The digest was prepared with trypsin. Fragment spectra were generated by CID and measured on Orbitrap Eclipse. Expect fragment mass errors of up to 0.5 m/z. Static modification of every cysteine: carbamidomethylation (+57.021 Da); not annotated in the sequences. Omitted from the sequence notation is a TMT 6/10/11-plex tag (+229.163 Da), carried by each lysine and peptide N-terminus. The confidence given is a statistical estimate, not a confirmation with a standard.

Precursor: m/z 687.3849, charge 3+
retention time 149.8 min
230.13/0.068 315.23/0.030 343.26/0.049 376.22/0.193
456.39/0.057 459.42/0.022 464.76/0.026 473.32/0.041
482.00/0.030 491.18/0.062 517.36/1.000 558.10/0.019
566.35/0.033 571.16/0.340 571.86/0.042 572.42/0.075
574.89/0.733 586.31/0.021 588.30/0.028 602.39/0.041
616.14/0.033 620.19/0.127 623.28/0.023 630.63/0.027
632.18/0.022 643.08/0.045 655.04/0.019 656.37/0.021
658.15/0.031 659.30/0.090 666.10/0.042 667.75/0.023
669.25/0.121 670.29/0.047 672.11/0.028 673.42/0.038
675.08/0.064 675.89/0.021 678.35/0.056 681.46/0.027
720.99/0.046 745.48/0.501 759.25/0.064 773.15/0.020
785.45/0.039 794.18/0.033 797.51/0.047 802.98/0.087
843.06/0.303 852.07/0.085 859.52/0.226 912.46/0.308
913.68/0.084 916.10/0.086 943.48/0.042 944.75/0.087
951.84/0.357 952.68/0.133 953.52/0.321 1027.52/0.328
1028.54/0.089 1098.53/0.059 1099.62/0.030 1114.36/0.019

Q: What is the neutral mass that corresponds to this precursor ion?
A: Neutral mass = 3 × (m/z − 1.00728) = 2059.133 Da.

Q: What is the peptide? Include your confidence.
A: ILDLIDDAWREDK (very high)

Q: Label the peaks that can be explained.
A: 517.36 -> y6²⁺, 574.89 -> y7²⁺, 745.48 -> y10²⁺, 571.16 -> b3, 1027.52 -> b7, 912.46 -> b6, 843.06 -> b12²⁺, 859.52 -> y12²⁺, 376.22 -> y1, 620.19 -> y3, 1028.54 -> b7 M+1, 802.98 -> y11²⁺, 491.18 -> y2, 1098.53 -> b8, 456.39 -> b2, 343.26 -> b1, 797.51 -> b5, 720.99 -> b10²⁺, 785.45 -> b11²⁺, 315.23 -> a1, 1099.62 -> b8 M+1, 632.18 -> y8²⁺, 656.37 -> a4

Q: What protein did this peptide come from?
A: Anaphase-promoting complex subunit 13 (Anapc13, Q8R034), residues 11 to 23.

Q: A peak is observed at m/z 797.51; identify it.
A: The signal at m/z 797.51 is annotated b5: the first 5 residues (ILDLI), charge 1+.